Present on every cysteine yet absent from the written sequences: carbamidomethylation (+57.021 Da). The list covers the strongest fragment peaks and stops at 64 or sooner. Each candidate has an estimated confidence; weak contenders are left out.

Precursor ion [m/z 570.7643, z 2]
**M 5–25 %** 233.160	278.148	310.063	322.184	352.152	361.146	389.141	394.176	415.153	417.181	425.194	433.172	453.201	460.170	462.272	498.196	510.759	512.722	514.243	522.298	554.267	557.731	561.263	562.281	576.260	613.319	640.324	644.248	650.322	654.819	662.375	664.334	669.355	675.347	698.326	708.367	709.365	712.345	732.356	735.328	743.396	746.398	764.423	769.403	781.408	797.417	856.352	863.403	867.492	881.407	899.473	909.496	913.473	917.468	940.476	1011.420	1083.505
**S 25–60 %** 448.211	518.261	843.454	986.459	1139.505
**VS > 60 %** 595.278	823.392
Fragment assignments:
m/z 448.211: y4
m/z 595.278: y5 +F
m/z 708.367: y6 +I
m/z 823.392: y7 +D
m/z 986.459: y8 +Y
m/z 1083.505: y9 +P
m/z 433.172: b4
m/z 415.153: b4-H2O
Best match: GPYDIFSGER
How sure: near certain, 99%
Modifications: none | Formula: C51H73N13O17 | Bond coverage: 6 of 9 | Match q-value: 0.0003 | From protein: Ciliary microtubule-associated protein 2 (Cimap2, A2AVQ5) | Protein positions: 229-238 | Species: Mus musculus | Residues the ladder does not order: S7-R10

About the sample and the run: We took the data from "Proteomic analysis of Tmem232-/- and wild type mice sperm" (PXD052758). Taxon: Mus musculus. The protease used was trypsin. MS instrument: timsTOF Pro. Processing: isotope clusters collapsed and converted to charge 1; other peaks left as measured.